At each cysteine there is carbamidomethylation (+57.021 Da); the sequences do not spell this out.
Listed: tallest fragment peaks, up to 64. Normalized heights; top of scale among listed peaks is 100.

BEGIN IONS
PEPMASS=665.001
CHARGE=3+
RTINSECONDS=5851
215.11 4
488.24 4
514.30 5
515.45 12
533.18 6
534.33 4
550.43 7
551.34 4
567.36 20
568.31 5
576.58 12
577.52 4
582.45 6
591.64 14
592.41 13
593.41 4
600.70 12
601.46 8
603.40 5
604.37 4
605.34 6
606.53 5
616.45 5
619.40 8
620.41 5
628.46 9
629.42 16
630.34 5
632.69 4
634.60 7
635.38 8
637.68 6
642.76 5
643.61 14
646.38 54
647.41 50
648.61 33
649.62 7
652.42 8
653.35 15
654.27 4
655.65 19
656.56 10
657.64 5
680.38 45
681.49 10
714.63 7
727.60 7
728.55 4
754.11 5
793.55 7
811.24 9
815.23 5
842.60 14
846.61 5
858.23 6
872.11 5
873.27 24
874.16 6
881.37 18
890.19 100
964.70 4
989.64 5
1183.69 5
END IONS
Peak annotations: b(2) at 215.11 | b(10)^2 at 515.45 | y(5) at 567.36 | y(5) isotope at 568.31 | b(12)-H2O^2 at 591.64 | b(12)^2 at 600.70 | y(6) at 680.38 | y(6) isotope at 681.49 | y(14)^2 at 754.11 | y(7) at 793.55 | y(15)^2 at 811.24 | y(16)^2 at 846.61 | y(17)-H2O^2 or y(17)-NH3^2 at 881.37 | y(17)^2 at 890.19
Proposed sequence: TISANGDKEIGNIISDAM(+15.99)K, probability 0.99
Calculated monoisotopic mass: 1991.9834 Da
Cleavages seen: 8 of 18
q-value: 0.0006
From protein: 60 kDa heat shock protein, mitochondrial (HSPD1, P10809)
Protein positions: 173-191
Organism: Homo sapiens
Precursor neutral mass: 1991.981 Da
Order not fixed by the main ion series: T1-I2, G6-I10, G11-N12, S15-K19

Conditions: Biological source: Homo sapiens. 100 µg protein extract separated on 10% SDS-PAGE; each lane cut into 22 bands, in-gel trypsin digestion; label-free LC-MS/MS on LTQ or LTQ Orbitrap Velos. Experimental condition: material: carotid atherosclerotic plaque tissue; clinical group: carotid atherosclerosis; method: SDS-PAGE in-gel tryptic digest, label-free LC-MS/MS; fraction: gel band 9. The digesting enzyme was trypsin. Fragmented using CID. Expect fragment mass errors of up to 0.5 m/z.